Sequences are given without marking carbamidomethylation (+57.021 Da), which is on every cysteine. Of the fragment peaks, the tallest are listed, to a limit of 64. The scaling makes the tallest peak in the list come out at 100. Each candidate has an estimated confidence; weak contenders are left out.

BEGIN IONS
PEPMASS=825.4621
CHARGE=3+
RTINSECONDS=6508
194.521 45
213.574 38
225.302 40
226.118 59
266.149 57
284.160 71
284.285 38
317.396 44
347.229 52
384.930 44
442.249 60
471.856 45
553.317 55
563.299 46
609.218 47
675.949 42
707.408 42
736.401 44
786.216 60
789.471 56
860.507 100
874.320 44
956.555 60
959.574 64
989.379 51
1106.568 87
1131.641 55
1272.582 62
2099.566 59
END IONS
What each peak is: 347.229 -> y3, 789.471 -> y7, 860.507 -> y8, 959.574 -> y9, 956.555 -> b8
Best match: KLPNQVIYYPQGNVAELSITVK
Chance of being right: 60%
Runners-up: none of these (40%)
Observed mass: 2473.364 Da

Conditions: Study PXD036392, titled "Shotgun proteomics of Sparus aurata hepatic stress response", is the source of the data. This one is from Sparus aurata. Sample details: material: liver; trial: overcrowding; time: 54 days. Enzyme used for proteolysis: trypsin. The peptides were measured on Q Exactive.